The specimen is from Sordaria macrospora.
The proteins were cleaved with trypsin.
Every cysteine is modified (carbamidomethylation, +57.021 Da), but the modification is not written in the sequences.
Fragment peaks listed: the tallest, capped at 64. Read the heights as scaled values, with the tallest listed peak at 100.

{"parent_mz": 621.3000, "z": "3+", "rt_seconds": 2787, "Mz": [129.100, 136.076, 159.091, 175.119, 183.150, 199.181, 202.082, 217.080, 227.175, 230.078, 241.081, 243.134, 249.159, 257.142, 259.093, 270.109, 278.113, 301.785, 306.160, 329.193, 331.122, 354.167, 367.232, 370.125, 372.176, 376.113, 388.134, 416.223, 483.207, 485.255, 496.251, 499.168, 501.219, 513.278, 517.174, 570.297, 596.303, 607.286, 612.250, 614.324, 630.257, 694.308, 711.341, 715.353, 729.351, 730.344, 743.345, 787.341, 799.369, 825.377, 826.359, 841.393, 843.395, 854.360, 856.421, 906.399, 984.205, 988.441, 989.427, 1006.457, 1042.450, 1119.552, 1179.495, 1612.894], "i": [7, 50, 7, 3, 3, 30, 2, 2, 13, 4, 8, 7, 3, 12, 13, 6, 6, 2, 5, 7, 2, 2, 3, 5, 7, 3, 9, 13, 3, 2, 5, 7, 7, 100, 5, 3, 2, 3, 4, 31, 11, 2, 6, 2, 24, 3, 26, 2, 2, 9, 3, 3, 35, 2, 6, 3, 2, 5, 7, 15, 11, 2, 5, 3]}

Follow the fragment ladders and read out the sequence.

The neutral mass calculated from the precursor m/z 621.3000 and charge 3+ is 1860.878 Da.

y-ion series, C-terminus onward, starting at 19.018 (water plus a proton):
y1 175.119: +156.101 = R
y3 329.193: +154.074 = possibly G + P
y4 416.223: +87.030 = S
y5 513.278: +97.055 = P
y6 614.324: +101.046 = T
y7 729.351: +115.027 = D
y8 843.395: +114.044 = N
y9 1006.457: +163.062 = Y
Whole peptide (MH+) minus the last y ion: 855.43 = a stretch that the mass alone does not identify

Reading the b ions from the N-terminus, with a proton (1.007) as the start:
b2 227.175: +226.168 = tentatively L/I + L/I
b4 485.255: +258.080 = tentatively E + E
b6 743.345: +258.090 = tentatively E + E
b7 856.421: +113.076 = L/I

These steps get as far as <gap 226.168><gap 258.080><gap 258.090>LYNDTPS<gap 154.074>R, leaving the gaps open. L = Leu or Ile.

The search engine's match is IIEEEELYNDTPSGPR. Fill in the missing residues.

II weighs 226.168, for the gap of 226.168.
EE weighs 258.085, for the gap of 258.080.
EE weighs 258.085, for the gap of 258.090.
GP weighs 154.074, for the gap of 154.074.
The whole peptide comes to 1860.874 Da, against 1860.878 measured.

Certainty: near certain, 99%
Peak assignments: 175.119 [y1], 329.193 [y3], 416.223 [y4], 513.278 [y5], 257.142 [y5++], 614.324 [y6], 729.351 [y7], 843.395 [y8], 1006.457 [y9], 227.175 [b2], 485.255 [b4], 743.345 [b6], 856.421 [b7], 496.251 [y5-NH3], 711.341 [y7-H2O], 825.377 [y8-H2O], 988.441 [y9-H2O], 989.427 [y9-NH3], 199.181 [a2], 715.353 [a6], 202.082 [int ND-CO], 217.080 [int DT], 230.078 [int ND], 241.081 [int EE-H2O], 243.134 [int IE], 259.093 [int EE], 278.113 [int YN], 331.122 [int NDT], 354.167 [int IEE-H2O], 370.125 [int EEE-H2O], 372.176 [int IEE], 388.134 [int EEE], 501.219 [int IEEE], 517.174 [int EEEE], 136.076 [immonium Y]